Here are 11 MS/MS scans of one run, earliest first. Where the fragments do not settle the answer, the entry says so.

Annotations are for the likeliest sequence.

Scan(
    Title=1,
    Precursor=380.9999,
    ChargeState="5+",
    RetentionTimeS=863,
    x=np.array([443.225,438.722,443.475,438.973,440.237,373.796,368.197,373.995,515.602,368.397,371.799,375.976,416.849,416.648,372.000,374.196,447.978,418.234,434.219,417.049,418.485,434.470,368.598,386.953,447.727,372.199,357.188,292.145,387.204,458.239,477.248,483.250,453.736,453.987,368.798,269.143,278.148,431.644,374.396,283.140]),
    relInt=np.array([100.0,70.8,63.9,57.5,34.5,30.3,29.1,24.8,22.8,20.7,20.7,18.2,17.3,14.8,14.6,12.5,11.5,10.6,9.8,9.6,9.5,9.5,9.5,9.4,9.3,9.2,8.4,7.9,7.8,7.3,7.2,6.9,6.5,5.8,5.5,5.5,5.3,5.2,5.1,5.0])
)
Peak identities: y13^3 = 440.237; y14^3 +E = 483.250; y15^3 +P = 515.602; b3 +ARE = 357.188; b5^2 +PE = 292.145; b5-H2O^2 = 283.140
Call: AREPENADKTAKAKGSDL
Confidence: about even, 60%
Competing matches: something else (about even, 40%)

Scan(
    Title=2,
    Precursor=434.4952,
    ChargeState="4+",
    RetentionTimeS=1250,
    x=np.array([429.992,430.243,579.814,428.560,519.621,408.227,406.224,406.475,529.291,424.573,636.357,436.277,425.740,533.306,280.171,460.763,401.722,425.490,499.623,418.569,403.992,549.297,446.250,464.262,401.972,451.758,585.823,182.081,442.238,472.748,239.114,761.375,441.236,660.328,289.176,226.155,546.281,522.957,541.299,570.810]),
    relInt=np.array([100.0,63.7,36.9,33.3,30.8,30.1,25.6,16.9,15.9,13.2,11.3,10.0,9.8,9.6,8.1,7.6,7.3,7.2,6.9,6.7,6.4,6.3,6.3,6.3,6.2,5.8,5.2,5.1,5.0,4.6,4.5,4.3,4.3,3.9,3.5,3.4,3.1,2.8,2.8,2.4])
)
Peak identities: y6^2 = 408.227; y7^2 +E = 472.748; y8^2 +L = 529.291; y9^2 +T = 579.814; y10^2 +L = 636.357; y10^3 = 424.573; y12^3 +PK = 499.623; y13^3 +T = 533.306; b2 +HT = 239.114; b4 +PK = 464.262; b5^2 +L = 289.176; b8^2 +TLE = 460.763; y9-H2O^2 = 570.810; b4-H2O = 446.250; b5-H2O^2 = 280.171; b8-H2O^2 = 451.758; precursor-H2O^4 = 429.992; precursor-NH3^4 = 430.243; internal-PK = 226.155
Call: HTPKLTLEQRRENL
Confidence: almost certain, 99%
Molecular formula: C74H127N25O23; Explained intensity: 63%; Stretches of unproven order: P3-K4, Q9-L14

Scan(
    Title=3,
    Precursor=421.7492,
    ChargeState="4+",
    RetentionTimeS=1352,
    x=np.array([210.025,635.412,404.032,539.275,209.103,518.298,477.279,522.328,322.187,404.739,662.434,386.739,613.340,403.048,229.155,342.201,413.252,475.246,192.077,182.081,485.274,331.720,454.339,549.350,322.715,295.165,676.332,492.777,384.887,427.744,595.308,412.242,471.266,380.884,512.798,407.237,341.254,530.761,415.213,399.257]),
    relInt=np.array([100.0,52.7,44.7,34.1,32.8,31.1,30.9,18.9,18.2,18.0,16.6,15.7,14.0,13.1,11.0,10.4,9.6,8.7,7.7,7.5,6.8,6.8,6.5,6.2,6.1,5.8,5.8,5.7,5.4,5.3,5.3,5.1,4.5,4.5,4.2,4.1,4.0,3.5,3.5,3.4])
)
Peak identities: b10^2 = 492.777; b12^3 +VG = 380.884; b15^3 +GQK = 485.274; b16^3 +V = 518.298; y3-H2O = 341.254; y7-NH3^2 = 342.201
Call: KSAGGKQVVEVGGQKVL
Confidence: about even, 45%
Competing matches: LALGVAASAASLALAGGTIG (less likely, 5%); something else (about even, 50%)

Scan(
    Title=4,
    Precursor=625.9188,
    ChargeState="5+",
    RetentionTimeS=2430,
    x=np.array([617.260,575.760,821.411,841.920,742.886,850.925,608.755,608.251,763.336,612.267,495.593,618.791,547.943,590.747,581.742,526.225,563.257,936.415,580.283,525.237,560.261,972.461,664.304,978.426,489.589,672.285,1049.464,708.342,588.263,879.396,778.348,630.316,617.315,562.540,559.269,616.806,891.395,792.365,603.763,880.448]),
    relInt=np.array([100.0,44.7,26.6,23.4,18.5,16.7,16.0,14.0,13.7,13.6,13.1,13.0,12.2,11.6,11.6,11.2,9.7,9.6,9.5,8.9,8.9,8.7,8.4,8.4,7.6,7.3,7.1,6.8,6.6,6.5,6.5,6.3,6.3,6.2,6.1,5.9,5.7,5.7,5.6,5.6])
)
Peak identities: y7 = 880.448; y10^2 +EHI = 630.316; y14^2 = 821.411; y14^3 = 547.943; b14^2 = 742.886; b14^3 = 495.593
Call: EC[Carbamidomethyl]RKAVGAKQAGVEPVADEHILLDDNKY
Confidence: about even, 60%
Competing matches: something else (about even, 40%)

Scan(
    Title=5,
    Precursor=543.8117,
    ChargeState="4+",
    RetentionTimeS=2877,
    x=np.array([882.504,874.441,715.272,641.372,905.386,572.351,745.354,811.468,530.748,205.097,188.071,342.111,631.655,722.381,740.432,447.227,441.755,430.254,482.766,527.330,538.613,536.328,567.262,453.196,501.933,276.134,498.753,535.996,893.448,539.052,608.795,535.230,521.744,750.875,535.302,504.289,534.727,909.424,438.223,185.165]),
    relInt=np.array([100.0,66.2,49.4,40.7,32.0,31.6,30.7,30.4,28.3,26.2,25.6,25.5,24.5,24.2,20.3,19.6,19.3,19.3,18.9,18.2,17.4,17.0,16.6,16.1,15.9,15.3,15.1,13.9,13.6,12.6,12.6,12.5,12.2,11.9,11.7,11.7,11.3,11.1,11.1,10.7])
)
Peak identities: y15^3 = 535.996; b5 = 567.262; y15^3 isotope = 536.328
Call: DASRHPDVVAGIKTPRQVLL
Confidence: about even, 45%
Competing matches: KHDAAAKPLHPPPIAPGVVAW (less likely, 10%); something else (about even, 45%)

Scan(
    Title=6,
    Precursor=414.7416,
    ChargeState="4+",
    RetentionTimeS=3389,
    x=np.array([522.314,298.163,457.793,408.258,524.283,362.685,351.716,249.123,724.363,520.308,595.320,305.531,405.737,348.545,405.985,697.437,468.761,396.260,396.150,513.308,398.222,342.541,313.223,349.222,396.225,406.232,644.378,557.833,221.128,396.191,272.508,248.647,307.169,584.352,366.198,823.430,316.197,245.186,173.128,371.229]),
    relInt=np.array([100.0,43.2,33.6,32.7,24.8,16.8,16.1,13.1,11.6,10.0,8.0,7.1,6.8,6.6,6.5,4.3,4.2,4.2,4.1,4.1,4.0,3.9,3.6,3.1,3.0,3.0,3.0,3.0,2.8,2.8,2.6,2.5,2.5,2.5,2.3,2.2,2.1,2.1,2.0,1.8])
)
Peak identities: y6^2 = 316.197; y7^2 +A = 351.716; y8^2 +I = 408.258; y8^3 = 272.508; y9^2 +V = 457.793; y9^3 = 305.531; y10^2 +E = 522.314; y10^3 = 348.545; y11^2 +A = 557.833; b6^2 = 307.169; y10-H2O^2 = 513.308; b5-H2O = 524.283; b6-H2O = 595.320; b6-H2O^2 = 298.163; b7-H2O = 724.363; b7-H2O^2 = 362.685; b8-H2O = 823.430; b9-H2O^2 = 468.761
Call: EGKNLAEVIAAGRSKL
Confidence: highly likely, 90%
Molecular formula: C71H126N22O23; Explained intensity: 78%; Stretches of unproven order: E1-L5, A11-L16

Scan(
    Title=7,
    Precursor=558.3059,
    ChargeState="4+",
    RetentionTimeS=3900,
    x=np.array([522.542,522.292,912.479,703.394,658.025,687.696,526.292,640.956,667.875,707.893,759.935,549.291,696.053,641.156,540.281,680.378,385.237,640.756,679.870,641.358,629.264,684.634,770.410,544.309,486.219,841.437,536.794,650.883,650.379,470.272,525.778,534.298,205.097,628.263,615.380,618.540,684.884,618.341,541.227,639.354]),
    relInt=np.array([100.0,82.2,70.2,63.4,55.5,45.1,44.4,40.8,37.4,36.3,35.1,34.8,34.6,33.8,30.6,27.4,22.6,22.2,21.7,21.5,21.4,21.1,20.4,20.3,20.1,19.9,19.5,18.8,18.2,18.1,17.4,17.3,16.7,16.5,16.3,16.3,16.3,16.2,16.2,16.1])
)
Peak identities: y1 +W = 205.097; y11^2 = 650.379; y12^2 +D = 707.893; y18^3 = 696.053; y18^4 = 522.292; y18^4 isotope = 522.542; y11^2 isotope = 650.883
Call: SGPVKEAFDDLQGKGVLRKW
Confidence: about even, 60%
Competing matches: something else (about even, 40%)

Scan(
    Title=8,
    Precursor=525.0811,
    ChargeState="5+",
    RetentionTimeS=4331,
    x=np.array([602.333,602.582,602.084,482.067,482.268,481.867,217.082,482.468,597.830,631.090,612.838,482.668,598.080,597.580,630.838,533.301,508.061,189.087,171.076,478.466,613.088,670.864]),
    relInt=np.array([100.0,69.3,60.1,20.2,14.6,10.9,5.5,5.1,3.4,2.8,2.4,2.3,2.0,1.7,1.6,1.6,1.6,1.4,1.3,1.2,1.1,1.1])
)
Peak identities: y5 = 533.301; y22^5 = 481.867; b2 +TD = 217.082; a2 = 189.087; y22^5 isotope = 482.067; y22^5 2nd isotope = 482.268; y22^5 3rd isotope = 482.468
Call: TDPAERESVKKSIDAFVKSVTGEK
Confidence: about even, 60%
Competing matches: something else (about even, 40%)

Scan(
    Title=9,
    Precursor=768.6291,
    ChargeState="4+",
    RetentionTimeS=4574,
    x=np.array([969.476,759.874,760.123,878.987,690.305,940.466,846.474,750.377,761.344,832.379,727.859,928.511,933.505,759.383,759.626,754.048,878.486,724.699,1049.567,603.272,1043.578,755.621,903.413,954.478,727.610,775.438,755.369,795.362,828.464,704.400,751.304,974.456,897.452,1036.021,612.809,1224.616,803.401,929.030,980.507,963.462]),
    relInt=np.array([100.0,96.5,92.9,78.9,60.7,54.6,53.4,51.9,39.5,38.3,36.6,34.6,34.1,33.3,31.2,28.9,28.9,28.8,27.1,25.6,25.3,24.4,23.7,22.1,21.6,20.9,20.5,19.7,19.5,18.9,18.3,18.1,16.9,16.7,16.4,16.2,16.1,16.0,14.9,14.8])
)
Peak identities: y6 = 795.362; b17^2 = 980.507; b23^3 = 897.452; b24^3 +E = 940.466; b25^3 +S = 969.476
Call: IIAMKEALETDELM[Oxidation]QKVSTEEQRESF
Confidence: less likely, 30%
Competing matches: IIAM[Oxidation]KEALETDELMQKVSTEEQRESF (less likely, 30%); something else (about even, 40%)

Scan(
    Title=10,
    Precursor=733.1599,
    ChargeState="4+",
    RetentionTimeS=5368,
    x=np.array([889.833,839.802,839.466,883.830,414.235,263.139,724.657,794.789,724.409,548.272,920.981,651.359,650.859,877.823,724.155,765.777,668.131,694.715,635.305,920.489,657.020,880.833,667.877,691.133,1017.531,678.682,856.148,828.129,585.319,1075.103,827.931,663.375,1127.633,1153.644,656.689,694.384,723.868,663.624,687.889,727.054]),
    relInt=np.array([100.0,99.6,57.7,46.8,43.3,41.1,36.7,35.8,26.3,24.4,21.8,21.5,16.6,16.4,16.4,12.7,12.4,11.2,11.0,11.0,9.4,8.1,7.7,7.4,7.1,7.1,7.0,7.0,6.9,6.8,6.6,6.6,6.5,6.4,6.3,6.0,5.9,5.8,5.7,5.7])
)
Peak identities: y2 +PF = 263.139; y5 +PST = 548.272; y6 +S = 635.305; y23^3 = 839.466; b4 = 414.235; b21^3 = 765.777; b22^3 +S = 794.789; b24^3 +PS = 856.148; b25^3 +T = 889.833; y23^3 isotope = 839.802
Call: VAKDPSGKPINVLEQHIKNLLSPSTPF
Confidence: about even, 60%
Competing matches: something else (about even, 40%)

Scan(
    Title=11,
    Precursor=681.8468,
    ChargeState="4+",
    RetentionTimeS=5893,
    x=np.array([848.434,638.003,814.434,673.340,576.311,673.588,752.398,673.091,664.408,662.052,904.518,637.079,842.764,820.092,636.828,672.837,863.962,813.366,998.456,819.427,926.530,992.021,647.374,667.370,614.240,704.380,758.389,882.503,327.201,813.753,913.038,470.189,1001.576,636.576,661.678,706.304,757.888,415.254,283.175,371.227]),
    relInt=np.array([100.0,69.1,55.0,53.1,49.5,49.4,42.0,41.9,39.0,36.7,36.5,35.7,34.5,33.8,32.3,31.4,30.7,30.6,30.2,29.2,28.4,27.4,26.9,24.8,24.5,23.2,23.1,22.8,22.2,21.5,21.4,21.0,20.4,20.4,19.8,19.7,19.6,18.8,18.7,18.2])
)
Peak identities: y4 = 470.189; y6 +GS = 614.240; y8 +AK = 813.366; y10 +NA = 998.456; b13^2 = 757.888; b14^2 +L = 814.434; b15^2 +V = 863.962; b15^3 = 576.311; b17^3 +NA = 638.003; b18^2 +A = 992.021; b18^3 = 661.678; b19^3 +K = 704.380; b21^3 +GS = 752.398; b23^3 +SN = 819.427; b24^3 +S = 848.434; internal-LVN = 327.201; b13^2 isotope = 758.389
Call: RNIKTIAEC[Carbamidomethyl]LADELVNAAKGSSNSY
Confidence: highly likely, 90%
Molecular formula: C114H190N34O41S; Explained intensity: 47%; Stretches of unproven order: R1-E13, N16-A17, G20-S21, S22-N23

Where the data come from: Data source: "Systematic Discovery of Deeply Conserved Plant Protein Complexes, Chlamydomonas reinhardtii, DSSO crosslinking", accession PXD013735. The sample was sourced from Chlamydomonas reinhardtii. Co-fractionation and crosslinking mass spectrometry to discover conserved protein complexes in Chlamydomonas reinhardtii. A native cell extract was separated by size exclusion chromatography. Each fraction was crosslinked with DSSO and digested with trypsin or chymotrypsin, and each digest was run twice. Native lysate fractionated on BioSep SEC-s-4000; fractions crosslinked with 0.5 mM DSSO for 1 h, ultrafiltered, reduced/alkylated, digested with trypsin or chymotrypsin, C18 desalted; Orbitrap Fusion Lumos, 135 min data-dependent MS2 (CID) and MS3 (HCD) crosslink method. Sample details: run type: fraction series; strain: UTEX 90; material: whole-cell native extract; treatment: DSSO crosslinking (0.5 mM, 1 hour); extract: size exclusion chromatography fraction of native extract; fraction: SEC fraction 14. The protease used was chymotrypsin. Acquired on Orbitrap Fusion Lumos with CID.